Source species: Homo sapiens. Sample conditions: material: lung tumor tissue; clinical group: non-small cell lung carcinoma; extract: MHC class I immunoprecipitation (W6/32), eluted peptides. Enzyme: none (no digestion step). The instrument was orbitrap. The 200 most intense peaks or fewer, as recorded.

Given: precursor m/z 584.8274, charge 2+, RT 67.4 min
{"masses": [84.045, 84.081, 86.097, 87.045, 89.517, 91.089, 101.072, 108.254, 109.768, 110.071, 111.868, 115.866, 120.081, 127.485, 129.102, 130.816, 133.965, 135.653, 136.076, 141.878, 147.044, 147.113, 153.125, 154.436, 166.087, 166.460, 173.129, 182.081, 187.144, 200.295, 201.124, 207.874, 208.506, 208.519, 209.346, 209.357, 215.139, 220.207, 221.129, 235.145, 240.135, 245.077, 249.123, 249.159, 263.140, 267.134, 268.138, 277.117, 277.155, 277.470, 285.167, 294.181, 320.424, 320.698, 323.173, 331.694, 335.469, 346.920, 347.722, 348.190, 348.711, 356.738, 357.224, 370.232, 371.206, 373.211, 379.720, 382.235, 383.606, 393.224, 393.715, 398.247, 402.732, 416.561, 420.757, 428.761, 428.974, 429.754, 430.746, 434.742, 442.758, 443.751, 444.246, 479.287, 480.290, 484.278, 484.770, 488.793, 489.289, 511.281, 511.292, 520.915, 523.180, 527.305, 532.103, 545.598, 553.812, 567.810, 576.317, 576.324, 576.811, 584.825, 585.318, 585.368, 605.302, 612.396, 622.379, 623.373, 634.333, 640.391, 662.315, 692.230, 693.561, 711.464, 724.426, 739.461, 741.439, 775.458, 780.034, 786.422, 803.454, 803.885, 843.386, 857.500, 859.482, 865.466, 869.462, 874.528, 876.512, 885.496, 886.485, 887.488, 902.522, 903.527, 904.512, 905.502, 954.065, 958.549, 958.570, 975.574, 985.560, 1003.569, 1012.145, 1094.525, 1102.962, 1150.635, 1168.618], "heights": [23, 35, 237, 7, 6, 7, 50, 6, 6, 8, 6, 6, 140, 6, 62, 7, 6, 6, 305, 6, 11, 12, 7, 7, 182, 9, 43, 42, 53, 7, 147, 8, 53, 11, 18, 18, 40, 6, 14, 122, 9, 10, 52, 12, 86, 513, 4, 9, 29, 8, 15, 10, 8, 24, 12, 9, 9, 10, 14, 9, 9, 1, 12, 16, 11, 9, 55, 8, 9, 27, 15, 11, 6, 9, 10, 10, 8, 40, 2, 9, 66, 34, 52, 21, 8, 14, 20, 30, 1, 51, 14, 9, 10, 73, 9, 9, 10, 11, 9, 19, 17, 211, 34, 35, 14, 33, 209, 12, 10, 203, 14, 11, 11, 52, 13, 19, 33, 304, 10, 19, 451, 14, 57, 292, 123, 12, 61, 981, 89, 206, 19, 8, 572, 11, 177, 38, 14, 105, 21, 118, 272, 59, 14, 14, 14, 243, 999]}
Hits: {"QRNKLYVTF": "secure, 99%"}
PTMs: none | Theoretical neutral mass: 1167.6400 Da | Precursor mass error: +0.2 ppm | Backbone bonds with an ion: 6 of 8 | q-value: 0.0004 | Neutral mass: 1167.640 Da | Order taken from the database: Q1-R2, N3-K4
Matched peaks: 84.045 [Imm-Q-NH3], 84.081 [Imm-K-NH3], 86.097 [Imm-L/I], 101.072 [a1], 120.081 [Imm-F], 136.076 [Imm-Y], 166.087 [y1], 173.129 [internal-VT-CO], 201.124 [internal-VT], 235.145 [internal-YV-CO], 249.123 [y2-H2O], 249.159 [internal-LY-CO], 263.140 [internal-YV], 267.134 [y2], 268.138 [y2 iso1], 277.155 [internal-LY], 285.167 [b2], 320.698 [b5++], 348.190 [y3-H2O], 393.224 [b6-H2O++], 393.715 [b6-NH3++], 442.758 [b7-H2O++], 527.305 [b4], 576.317 [precursor-NH3++], 584.825 [precursor++], 612.396 [a5], 622.379 [b5-H2O], 640.391 [b5], 775.458 [a6], 786.422 [b6-NH3], 803.454 [b6], 874.528 [a7], 885.496 [b7-NH3], 902.522 [b7], 903.527 [b7 iso1], 975.574 [a8], 985.560 [b8-H2O], 1003.569 [b8]